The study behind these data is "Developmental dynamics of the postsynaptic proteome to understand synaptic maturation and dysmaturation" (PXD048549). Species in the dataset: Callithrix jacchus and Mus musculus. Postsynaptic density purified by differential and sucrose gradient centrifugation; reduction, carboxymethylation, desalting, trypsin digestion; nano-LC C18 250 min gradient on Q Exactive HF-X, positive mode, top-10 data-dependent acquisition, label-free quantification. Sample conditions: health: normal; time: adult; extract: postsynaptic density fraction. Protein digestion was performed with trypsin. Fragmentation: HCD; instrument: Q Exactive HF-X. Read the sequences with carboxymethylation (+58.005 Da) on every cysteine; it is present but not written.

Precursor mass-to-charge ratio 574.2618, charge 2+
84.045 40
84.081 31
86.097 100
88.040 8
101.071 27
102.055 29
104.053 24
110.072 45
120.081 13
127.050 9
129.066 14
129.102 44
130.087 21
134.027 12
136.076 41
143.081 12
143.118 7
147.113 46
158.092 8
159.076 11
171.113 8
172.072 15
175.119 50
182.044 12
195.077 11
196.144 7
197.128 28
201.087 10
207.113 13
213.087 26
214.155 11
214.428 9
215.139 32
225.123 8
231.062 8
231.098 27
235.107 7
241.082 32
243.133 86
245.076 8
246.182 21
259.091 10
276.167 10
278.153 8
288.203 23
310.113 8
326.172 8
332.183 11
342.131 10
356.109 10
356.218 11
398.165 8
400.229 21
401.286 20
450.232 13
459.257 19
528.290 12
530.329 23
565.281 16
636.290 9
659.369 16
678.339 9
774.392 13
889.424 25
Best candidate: EEDDEELLR
Reliability: 0.99
Mods: none; Monoisotopic mass: 1146.5041 Da; Precursor mass error: +4.3 ppm; Bonds covered: 7 of 8; Protein's organism: Callithrix jacchus; Observed mass: 1146.509 Da; Stretches of unproven order: none
Ions assigned:
ion	m/z
imm E-H2O	84.045
imm L/I	86.097
imm D	88.040
a1	102.055
y1-NH3	158.092
y1	175.119
a2	231.098
b2-H2O	241.082
b2	259.091
y2	288.203
b3-H2O	356.109
int(ELL)	356.218
y3	401.286
y4	530.329
y5	659.369
y6	774.392
y7	889.424